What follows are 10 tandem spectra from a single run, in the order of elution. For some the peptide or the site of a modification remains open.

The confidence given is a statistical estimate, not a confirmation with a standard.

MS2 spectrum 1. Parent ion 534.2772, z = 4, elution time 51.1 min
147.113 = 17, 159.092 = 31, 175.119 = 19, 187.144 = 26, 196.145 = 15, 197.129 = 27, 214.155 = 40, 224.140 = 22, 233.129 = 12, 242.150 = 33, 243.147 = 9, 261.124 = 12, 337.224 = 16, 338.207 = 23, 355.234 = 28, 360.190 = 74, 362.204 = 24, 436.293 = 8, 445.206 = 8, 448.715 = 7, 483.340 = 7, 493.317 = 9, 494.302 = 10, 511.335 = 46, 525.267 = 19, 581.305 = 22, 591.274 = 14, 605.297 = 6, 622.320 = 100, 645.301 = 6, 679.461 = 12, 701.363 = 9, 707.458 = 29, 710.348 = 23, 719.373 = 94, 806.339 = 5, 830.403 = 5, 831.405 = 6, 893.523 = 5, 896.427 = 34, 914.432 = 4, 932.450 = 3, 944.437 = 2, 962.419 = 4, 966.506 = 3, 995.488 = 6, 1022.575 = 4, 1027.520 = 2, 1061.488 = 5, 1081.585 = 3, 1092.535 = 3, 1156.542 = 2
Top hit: QLIVGVNKMDSTEPPYSQK [90%]
PTMs: none; Formula: C93H152N24O31S; Calculated monoisotopic mass: 2133.0776 Da; Taxon: Mus musculus; Stretches of unproven order: Q1-L2, V4-E13, S17-Q18
Interpreted peaks: {"147.113": "y1", "214.155": "a2", "224.140": "b2-18", "233.129": "int. PY-28", "242.150": "b2", "243.147": "int. NK", "261.124": "int. PY", "337.224": "b3-18", "338.207": "b3-17", "355.234": "b3", "360.190": "y6^2", "362.204": "y3", "436.293": "b4-18", "445.206": "int. PPYS", "493.317": "b5-18", "494.302": "b5-17", "525.267": "y4", "605.297": "y5-17", "622.320": "y5", "701.363": "y6-18", "719.373": "y6", "830.403": "y7-18"}

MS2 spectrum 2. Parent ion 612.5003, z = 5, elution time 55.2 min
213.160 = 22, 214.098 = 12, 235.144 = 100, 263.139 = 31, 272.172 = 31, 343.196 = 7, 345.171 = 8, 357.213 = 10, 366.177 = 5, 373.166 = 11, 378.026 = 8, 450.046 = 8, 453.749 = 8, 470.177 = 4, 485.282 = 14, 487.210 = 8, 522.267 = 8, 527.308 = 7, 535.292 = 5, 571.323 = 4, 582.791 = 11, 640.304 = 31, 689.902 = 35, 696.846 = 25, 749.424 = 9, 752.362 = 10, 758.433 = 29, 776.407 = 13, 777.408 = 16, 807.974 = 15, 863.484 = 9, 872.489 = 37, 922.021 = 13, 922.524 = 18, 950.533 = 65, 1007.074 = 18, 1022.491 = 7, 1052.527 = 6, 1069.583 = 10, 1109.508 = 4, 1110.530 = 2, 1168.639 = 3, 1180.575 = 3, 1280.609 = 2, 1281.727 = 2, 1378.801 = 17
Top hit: WWNPPQEKTIEEQLDEEHLESHRK [90%]
PTMs: none; Formula: C135H200N38O44; Calculated monoisotopic mass: 3057.4581 Da; Taxon: Mus musculus; Stretches of unproven order: P4-Q13, H18-E20, S21-K24
Interpreted peaks: {"345.171": "a2", "373.166": "b2", "453.749": "y7^2", "487.210": "b3", "527.308": "y4", "582.791": "y9^2", "640.304": "y10^2", "696.846": "y11^2", "752.362": "y12-17^2", "1052.527": "y17-17^2", "1180.575": "y19-18^2"}

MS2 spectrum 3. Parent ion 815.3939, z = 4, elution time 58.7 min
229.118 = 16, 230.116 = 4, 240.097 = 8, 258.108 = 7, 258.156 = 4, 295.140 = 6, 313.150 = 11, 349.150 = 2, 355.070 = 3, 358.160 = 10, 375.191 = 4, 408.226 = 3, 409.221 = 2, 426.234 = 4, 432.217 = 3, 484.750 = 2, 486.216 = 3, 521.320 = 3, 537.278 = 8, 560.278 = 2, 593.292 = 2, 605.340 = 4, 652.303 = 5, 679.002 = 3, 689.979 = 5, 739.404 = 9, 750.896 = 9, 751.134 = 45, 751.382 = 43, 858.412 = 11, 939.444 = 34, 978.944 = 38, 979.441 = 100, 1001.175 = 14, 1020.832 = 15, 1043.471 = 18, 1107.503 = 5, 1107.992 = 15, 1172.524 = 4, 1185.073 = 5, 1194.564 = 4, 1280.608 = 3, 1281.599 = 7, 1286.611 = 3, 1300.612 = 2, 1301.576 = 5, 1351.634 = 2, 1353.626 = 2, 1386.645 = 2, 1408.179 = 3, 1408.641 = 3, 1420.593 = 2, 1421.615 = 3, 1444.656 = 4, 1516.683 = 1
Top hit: GATTIDGAGFGIDRPAELSKEDDEYEAFRK [60%]
Interpreted peaks: {"230.116": "b3", "313.150": "b4-18", "426.234": "b5-18", "521.320": "y4", "1172.524": "y9", "1286.611": "y22^2", "1301.576": "y10", "1408.179": "y25^2", "1516.683": "y12"}
Looks chimeric with: DLEQPSYRYEASSYTDQFSR/3 at m/z 814.70, with b2 229.118, b3 358.160, y3 409.221, b4 486.216, y4 537.278, y5 652.303

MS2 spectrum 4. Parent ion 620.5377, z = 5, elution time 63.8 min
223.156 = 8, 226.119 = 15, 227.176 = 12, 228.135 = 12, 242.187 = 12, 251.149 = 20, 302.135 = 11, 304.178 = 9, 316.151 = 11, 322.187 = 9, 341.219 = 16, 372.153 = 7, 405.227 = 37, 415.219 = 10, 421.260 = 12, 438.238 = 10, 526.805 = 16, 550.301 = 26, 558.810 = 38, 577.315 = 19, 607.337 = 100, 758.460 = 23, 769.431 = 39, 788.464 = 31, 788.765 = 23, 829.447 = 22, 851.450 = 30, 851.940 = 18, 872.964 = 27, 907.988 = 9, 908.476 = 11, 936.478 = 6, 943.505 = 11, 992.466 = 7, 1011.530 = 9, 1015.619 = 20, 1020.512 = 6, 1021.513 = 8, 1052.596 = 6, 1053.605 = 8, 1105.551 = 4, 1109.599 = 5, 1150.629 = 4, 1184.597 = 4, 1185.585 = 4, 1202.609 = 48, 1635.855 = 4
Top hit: HLAVEWGPQNIRVNSLAPGAISGTEGLRR [90%]
PTMs: none; Formula: C135H220N44O40; Calculated monoisotopic mass: 3097.6533 Da; Taxon: Mus musculus; Stretches of unproven order: H1-L2, W6-G7, P8-S15, G19-I21, S22-R29
Interpreted peaks: {"223.156": "a2", "226.119": "int. PQ", "228.135": "int. NI", "251.149": "b2", "304.178": "b3-18", "322.187": "b3", "405.227": "y12^3", "421.260": "b4", "438.238": "y8^2", "550.301": "b5", "558.810": "y11^2", "607.337": "y12^2", "769.431": "y22^3", "851.450": "b15^2", "907.988": "b16^2", "943.505": "b17^2", "1011.530": "b19-18^2"}
Looks chimeric with: LSDVLKPLTDAQVEAMK/3 at m/z 620.00, with b3 316.151, b4 415.219, y9 992.466, y10 1105.551, y11 1202.609

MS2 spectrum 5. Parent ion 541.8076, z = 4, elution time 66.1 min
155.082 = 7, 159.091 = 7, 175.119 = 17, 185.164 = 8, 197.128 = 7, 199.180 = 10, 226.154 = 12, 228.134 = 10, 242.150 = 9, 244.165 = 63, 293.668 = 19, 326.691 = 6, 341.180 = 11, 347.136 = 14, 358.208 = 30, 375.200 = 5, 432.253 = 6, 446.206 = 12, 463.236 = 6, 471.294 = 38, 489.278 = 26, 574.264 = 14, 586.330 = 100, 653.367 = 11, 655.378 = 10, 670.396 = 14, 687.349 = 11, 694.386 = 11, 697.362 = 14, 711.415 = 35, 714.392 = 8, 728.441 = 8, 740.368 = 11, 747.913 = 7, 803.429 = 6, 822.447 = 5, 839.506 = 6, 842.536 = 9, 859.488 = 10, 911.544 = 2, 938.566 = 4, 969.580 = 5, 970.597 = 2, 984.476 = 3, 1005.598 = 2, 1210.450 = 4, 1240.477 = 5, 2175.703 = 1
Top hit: QARELIKVLEEANQAINPK [90%]
PTMs: none; Formula: C94H162N28O30; Calculated monoisotopic mass: 2163.2012 Da; Taxon: Mus musculus; Stretches of unproven order: Q1-I6, L9-E11, A12-N13, Q14-A15, P18-K19
Interpreted peaks: {"226.154": "y2-18", "244.165": "y2", "341.180": "y3-17", "358.208": "y3", "471.294": "y4", "653.367": "y6-17", "655.378": "b11^2", "670.396": "y6", "694.386": "b6-17", "711.415": "b6", "747.913": "b13^2", "803.429": "b14-17^2", "839.506": "b7", "938.566": "b8"}

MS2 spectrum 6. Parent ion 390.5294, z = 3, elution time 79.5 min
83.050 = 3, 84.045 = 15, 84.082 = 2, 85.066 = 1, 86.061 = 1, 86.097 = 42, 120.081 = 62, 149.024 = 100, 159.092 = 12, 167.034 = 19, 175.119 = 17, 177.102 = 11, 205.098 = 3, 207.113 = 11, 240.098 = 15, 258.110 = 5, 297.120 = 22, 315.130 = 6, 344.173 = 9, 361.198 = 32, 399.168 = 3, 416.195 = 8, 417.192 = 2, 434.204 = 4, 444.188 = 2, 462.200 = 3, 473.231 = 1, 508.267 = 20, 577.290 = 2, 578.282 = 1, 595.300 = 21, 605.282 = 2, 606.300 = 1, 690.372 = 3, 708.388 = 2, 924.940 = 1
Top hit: EQGFLSFWR [99%]
PTMs: none; Formula: C56H76N14O14; Calculated monoisotopic mass: 1168.5665 Da; Taxon: Mus musculus; Stretches of unproven order: E1-Q2
Interpreted peaks: {"84.045": "imm(E-18)", "86.097": "imm(L/I)", "120.081": "imm(F)", "159.092": "imm(W)", "175.119": "y1", "177.102": "int. GF-28", "205.098": "int. GF", "240.098": "b2-18", "258.110": "b2", "297.120": "b3-18", "315.130": "b3", "344.173": "y2-17", "361.198": "y2", "434.204": "a4", "444.188": "b4-18", "462.200": "b4", "508.267": "y3", "577.290": "y4-18", "578.282": "y4-17", "595.300": "y4", "690.372": "y5-18", "708.388": "y5"}

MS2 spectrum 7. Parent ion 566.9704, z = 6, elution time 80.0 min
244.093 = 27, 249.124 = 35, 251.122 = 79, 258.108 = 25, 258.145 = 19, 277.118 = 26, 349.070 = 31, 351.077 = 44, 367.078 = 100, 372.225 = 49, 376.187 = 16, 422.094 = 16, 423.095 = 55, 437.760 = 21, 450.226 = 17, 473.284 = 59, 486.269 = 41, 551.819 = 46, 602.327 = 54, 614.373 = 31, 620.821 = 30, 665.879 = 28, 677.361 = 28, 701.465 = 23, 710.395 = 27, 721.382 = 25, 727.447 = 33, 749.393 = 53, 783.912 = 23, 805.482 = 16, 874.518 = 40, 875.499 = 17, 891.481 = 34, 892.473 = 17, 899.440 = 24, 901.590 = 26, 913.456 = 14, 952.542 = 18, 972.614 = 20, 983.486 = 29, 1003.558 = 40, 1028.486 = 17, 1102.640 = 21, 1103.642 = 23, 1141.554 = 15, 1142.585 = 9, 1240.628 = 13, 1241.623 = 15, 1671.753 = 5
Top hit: NVTFEHVKGVEEAKQELQEVVEFLKNPQK [90%]
PTMs: none; Formula: C152H242N40O48; Calculated monoisotopic mass: 3395.7725 Da; Taxon: Mus musculus; Stretches of unproven order: N1-E11, E12-E16, L17-Q18, E19-V20, L24-K25, P27-K29
Interpreted peaks: {"258.145": "y2-17", "372.225": "y3", "376.187": "int. VEF", "437.760": "y7^2", "486.269": "y4", "551.819": "y9^2", "620.821": "b11^2", "665.879": "y11^2", "721.382": "y12-17^2", "727.447": "y6", "874.518": "y7", "913.456": "b16^2", "1003.558": "y8", "1102.640": "y9", "1103.642": "y9 isotope", "1240.628": "b11", "1241.623": "b11 isotope"}

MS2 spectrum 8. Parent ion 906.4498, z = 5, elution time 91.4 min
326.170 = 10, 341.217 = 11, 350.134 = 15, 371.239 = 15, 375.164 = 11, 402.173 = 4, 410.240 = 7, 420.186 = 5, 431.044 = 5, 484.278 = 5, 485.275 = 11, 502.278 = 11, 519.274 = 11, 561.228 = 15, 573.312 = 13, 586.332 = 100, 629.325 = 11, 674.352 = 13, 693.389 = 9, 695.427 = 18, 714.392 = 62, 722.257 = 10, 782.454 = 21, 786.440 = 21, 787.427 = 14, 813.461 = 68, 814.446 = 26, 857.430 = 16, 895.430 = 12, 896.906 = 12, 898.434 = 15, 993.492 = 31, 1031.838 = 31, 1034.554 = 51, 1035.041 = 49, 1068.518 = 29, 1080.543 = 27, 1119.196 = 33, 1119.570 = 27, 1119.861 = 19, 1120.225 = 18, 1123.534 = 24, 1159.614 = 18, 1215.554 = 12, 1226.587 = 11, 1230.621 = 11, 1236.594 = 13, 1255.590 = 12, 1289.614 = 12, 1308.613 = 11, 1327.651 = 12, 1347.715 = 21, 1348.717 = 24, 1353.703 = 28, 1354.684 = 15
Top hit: LNLSVTTPYNADFDGDEMNLHLPQSLETRAEIQELAMVPR [60%]
Interpreted peaks: {"341.217": "b3", "371.239": "y3", "410.240": "b4-18", "502.278": "y4", "573.312": "y5", "1034.554": "y18^2", "1080.543": "y28^3", "1159.614": "y20^2", "1289.614": "b12"}

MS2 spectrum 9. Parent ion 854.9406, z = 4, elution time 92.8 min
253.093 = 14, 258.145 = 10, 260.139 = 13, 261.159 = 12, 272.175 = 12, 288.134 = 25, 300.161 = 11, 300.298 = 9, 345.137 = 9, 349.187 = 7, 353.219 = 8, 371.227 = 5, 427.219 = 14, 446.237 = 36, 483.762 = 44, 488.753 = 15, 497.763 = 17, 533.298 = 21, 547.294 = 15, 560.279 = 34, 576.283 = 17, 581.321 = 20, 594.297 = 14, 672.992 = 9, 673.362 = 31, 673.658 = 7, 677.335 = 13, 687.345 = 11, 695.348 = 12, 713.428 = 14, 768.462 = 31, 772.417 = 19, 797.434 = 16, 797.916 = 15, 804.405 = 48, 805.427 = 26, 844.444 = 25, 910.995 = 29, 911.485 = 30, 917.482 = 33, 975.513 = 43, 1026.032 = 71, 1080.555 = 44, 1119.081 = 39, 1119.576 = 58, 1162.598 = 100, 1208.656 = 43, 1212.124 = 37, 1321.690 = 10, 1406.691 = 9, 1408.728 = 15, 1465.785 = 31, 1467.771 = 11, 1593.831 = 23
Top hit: HDNKVTWLVSWTENIQGSIKYIMLNPSSR [99%]
PTMs: none; Formula: C153H238N42O45S; Calculated monoisotopic mass: 3415.7347 Da; Taxon: Mus musculus; Stretches of unproven order: H1-D2, N3-V5, W7-L8, N14-I15, G17-I19, S27-R29
Interpreted peaks: {"253.093": "b2", "258.145": "int. GSI", "260.139": "int. TW-28", "288.134": "int. TW", "349.187": "y3", "446.237": "y4", "488.753": "b8-18^2", "497.763": "b8^2", "547.294": "b9^2", "560.279": "y5", "576.283": "b5-18", "594.297": "b5", "673.362": "y6", "677.335": "b6-18", "695.348": "b6", "797.434": "y14^2", "804.405": "y7", "910.995": "y16^2", "917.482": "y8", "975.513": "y17^2", "1026.032": "y18^2", "1080.555": "y9", "1119.081": "y19^2", "1119.576": "y19^2 isotope", "1162.598": "y20^2", "1208.656": "y10", "1212.124": "y21^2", "1465.785": "y13", "1593.831": "y14"}

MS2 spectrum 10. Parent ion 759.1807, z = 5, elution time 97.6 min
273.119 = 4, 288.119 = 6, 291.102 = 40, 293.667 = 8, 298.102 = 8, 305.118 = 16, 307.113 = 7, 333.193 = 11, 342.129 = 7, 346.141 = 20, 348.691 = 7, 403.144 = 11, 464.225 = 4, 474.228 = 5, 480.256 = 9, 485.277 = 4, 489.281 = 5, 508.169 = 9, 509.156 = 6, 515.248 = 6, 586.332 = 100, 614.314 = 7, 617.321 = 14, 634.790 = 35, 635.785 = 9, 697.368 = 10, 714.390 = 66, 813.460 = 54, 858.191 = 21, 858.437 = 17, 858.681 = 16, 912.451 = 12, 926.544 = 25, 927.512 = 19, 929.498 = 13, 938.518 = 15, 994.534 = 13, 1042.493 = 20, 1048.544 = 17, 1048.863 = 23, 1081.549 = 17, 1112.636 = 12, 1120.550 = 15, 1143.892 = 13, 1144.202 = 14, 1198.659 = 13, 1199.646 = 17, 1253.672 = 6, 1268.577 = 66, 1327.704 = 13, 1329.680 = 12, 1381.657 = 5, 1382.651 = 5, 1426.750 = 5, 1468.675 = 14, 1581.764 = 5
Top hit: FSEADVSSDLRKEVENLYKLSLPEDFYHFWK [90%]
PTMs: none; Formula: C176H255N41O53; Calculated monoisotopic mass: 3790.8519 Da; Taxon: Mus musculus; Stretches of unproven order: F1-D5, S7-K19, P23-E24, F26-Y27, W30-K31
Interpreted peaks: {"288.119": "int. SEA", "333.193": "y2", "342.129": "int. PED", "346.141": "b3-18", "403.144": "int. SEAD", "464.225": "y6^2", "480.256": "y3", "617.321": "y4", "634.790": "y9^2", "1042.493": "y7", "1048.544": "y25^3", "1081.549": "y26^3", "1268.577": "y9", "1381.657": "y10", "1382.651": "y10 isotope", "1468.675": "y11", "1581.764": "y12"}

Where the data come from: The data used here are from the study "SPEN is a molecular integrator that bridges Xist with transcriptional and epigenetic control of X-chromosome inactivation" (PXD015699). Species: Mus musculus. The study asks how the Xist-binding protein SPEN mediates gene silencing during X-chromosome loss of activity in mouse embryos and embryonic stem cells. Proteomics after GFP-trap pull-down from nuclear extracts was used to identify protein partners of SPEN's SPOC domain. Nuclear extracts from 50 million cells, sonication and Benzonase digestion, overnight GFP-trap magnetic agarose immunoprecipitation, five washes. Recorded for this sample: material: nuclear extract; extract: GFP-trap immunoprecipitate. Proteins were proteolysed with trypsin. Run on Q Exactive HF-X, fragmented with HCD.